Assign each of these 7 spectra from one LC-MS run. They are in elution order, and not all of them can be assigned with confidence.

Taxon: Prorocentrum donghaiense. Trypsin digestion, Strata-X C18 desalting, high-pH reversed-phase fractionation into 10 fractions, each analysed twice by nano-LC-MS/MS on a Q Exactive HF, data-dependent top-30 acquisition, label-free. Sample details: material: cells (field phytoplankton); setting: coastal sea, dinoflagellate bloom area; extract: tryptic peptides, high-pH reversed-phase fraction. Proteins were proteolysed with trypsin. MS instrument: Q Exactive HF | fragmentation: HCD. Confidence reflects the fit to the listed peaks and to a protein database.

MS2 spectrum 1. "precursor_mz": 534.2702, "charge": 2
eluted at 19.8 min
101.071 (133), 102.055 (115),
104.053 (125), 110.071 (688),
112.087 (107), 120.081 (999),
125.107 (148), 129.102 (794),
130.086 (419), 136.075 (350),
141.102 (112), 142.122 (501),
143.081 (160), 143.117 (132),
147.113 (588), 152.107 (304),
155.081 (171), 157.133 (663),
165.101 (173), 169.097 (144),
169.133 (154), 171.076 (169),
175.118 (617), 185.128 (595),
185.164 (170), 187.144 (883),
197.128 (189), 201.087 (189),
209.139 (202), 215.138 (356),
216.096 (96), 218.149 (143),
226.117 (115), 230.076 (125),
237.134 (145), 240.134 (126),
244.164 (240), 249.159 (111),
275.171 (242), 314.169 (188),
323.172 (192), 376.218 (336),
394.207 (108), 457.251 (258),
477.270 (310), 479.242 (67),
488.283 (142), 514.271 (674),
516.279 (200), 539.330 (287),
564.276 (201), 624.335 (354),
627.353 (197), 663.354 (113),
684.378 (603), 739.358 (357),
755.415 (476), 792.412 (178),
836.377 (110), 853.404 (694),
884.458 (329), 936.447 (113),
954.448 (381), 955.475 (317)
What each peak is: 147.113 [y1 +K]; 218.149 [y2 +A]; 275.171 [y3 +G]; 376.218 [y4 +T]; 477.270 [y5 +T]; 624.335 [y6 +F]; 739.358 [y7 +D]; 853.404 [y8 +N]; 954.448 [y9 +T]; 215.138 [b2 +LT]; 129.102 [y1-H2O]; 130.086 [y1-NH3]; 836.377 [y8-NH3]; 936.447 [y9-H2O]; 197.128 [b2-H2O]; 187.144 [a2]; 120.081 [Imm-F]
Peptide call: LTNDFTTGAK (0.99)
Modified residues: none

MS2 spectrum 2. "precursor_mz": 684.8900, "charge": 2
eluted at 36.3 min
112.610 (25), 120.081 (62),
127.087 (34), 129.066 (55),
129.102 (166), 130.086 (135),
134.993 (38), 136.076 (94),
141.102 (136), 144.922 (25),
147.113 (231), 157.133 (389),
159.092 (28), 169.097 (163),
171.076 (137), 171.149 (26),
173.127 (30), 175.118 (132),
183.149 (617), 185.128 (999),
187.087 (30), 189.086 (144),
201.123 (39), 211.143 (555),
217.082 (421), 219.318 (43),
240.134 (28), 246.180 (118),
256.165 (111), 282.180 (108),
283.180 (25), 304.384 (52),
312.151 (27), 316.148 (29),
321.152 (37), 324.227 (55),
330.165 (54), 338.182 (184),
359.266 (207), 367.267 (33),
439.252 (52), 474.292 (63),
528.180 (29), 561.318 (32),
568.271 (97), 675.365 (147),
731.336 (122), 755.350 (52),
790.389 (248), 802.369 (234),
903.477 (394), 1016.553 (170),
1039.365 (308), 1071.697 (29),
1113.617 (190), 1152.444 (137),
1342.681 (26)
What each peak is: 147.113 [y1 +K]; 246.180 [y2 +V]; 359.266 [y3 +L]; 474.292 [y4 +N(+0.98)]; 561.318 [y5 +S]; 675.365 [y6 +N]; 338.182 [y6++]; 790.389 [y7 +D]; 903.477 [y8 +I]; 1016.553 [y9 +L]; 1113.617 [y10 +P]; 185.128 [b2 +IA]; 256.165 [b3 +A]; 129.102 [y1-H2O]; 130.086 [y1-NH3]; 157.133 [a2]; 141.102 [int. AP-CO]; 169.097 [int. AP]; 183.149 [int. PL-CO]; 211.143 [int. PL]; 240.134 [int. AAP]; 282.180 [int. APL]; 316.148 [int. SN(+0.98)L]; 324.227 [int. PLI]; 439.252 [int. PLID]
Peptide call: IAAPLIDNSN(+0.98)LVK (0.99)
Modified residues: deamidation on N10

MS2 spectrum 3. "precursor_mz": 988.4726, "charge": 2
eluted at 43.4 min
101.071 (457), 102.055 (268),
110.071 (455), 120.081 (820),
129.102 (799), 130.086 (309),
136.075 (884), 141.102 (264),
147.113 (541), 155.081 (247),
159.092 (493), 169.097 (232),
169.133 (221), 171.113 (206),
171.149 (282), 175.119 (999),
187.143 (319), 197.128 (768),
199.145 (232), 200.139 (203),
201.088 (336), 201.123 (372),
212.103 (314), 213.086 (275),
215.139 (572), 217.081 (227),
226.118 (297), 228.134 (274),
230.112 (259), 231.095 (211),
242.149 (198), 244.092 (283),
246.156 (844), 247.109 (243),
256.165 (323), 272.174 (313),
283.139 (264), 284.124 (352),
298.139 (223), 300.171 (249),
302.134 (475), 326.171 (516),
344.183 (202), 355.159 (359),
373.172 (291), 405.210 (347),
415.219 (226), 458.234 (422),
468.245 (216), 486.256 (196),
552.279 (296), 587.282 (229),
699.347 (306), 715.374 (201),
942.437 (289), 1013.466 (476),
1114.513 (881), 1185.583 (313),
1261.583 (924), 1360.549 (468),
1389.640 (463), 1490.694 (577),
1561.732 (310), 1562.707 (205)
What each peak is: nothing assigned
Peptide call: unknown

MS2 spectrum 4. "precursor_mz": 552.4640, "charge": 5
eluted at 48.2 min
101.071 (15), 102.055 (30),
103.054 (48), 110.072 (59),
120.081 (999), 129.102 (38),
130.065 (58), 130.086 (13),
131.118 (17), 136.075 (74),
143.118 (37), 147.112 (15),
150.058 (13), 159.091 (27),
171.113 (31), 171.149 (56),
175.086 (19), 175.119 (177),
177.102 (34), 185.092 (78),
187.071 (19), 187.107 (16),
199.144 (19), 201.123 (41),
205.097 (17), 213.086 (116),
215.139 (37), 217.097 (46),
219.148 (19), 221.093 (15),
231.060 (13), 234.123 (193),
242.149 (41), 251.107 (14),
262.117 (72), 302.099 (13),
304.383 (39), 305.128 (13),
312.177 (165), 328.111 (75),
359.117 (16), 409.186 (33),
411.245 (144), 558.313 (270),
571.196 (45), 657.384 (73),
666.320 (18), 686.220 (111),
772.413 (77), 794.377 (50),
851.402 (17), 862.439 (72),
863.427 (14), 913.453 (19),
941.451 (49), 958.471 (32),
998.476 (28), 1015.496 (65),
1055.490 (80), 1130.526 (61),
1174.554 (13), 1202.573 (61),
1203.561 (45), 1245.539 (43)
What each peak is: nothing assigned
Peptide call: unidentified

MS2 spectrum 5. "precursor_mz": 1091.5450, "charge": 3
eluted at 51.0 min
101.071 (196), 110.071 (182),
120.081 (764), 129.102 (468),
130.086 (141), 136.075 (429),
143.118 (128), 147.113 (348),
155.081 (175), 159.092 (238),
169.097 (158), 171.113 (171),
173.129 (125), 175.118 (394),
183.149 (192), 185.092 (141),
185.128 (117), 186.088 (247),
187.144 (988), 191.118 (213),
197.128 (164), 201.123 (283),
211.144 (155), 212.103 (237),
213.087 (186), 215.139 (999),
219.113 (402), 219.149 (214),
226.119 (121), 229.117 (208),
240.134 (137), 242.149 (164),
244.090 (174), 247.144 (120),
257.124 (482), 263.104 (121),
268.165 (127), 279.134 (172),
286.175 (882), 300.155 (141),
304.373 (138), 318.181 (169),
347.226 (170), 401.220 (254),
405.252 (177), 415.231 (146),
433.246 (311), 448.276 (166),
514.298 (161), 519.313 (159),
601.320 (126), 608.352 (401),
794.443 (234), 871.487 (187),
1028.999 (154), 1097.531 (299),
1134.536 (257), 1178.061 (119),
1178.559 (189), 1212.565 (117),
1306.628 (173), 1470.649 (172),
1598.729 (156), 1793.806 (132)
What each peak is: 147.113 [y1 +K]; 347.226 [y3 +TV]; 448.276 [y4 +T]; 519.313 [y5 +A]; 794.443 [y7 +FQ]; 1097.531 [y10 +GMD]; 1212.565 [y11 +D]; 1470.649 [y13 +EE]; 1598.729 [y14 +K]; 1028.999 [y18++]; 1134.536 [y20++ +PN]; 1178.061 [y21++ +S]; 1306.628 [y24++ +GSL]; 215.139 [b2 +TI]; 286.175 [b3 +A]; 433.246 [b4 +F]; 129.102 [y1-H2O]; 130.086 [y1-NH3]; 197.128 [b2-H2O]; 268.165 [b3-H2O]; 415.231 [b4-H2O]; 514.298 [b5-H2O]; 187.144 [a2]; 405.252 [a4]; 173.129 [int. SL-CO]; 183.149 [int. PI-CO]; 185.092 [int. SP]; 185.128 [int. IA]; 191.118 [int. AF-CO]; 201.123 [int. SL]; 211.144 [int. PI]; 212.103 [int. PN]; 219.113 [int. AF]; 219.149 [int. FV-CO]; 229.117 [int. VE]; 247.144 [int. FV]; 263.104 [int. DF]; 318.181 [int. AFV]; 101.071 [Imm-Q]; 120.081 [Imm-F]; 1178.559 [y21++ 13C]
Peptide call: TIAFVEGSLSPNPITFKEEDGMDFQATTVK (0.50); else TIAFVEGSLSPNPLTFKEEDGMDFQATTVK (0.50)
Leucine and isoleucine cannot be told apart here.

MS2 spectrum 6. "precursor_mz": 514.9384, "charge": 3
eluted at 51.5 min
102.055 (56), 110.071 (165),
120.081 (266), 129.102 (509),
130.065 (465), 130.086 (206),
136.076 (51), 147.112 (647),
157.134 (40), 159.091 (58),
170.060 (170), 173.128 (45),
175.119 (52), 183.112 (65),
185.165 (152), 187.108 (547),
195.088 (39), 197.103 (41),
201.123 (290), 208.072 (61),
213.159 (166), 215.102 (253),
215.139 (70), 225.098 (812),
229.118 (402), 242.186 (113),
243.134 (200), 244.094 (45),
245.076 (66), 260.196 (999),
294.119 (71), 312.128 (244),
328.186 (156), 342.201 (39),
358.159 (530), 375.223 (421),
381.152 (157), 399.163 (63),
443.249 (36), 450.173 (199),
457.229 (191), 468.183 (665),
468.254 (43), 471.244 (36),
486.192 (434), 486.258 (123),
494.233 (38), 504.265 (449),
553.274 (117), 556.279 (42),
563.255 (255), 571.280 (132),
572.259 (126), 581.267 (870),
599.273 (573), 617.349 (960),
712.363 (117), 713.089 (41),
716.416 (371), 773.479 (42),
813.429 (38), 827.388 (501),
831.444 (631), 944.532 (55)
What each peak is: nothing assigned
Peptide call: none found

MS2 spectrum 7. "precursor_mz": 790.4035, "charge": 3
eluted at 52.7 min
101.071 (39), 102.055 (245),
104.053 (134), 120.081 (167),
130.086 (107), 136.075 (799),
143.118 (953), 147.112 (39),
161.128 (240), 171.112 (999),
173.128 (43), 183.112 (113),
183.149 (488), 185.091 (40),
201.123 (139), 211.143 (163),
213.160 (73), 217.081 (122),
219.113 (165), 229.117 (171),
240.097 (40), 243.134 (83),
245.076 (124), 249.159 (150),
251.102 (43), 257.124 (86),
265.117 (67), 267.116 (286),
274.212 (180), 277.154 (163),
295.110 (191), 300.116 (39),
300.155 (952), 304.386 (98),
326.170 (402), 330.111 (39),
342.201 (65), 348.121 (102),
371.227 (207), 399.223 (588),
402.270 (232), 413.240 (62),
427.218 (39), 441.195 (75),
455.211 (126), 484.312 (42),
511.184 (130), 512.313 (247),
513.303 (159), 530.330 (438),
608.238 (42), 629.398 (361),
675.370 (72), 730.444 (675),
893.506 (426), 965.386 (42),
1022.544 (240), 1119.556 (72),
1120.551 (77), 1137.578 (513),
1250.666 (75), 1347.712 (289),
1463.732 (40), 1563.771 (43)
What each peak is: nothing assigned
Peptide call: unassigned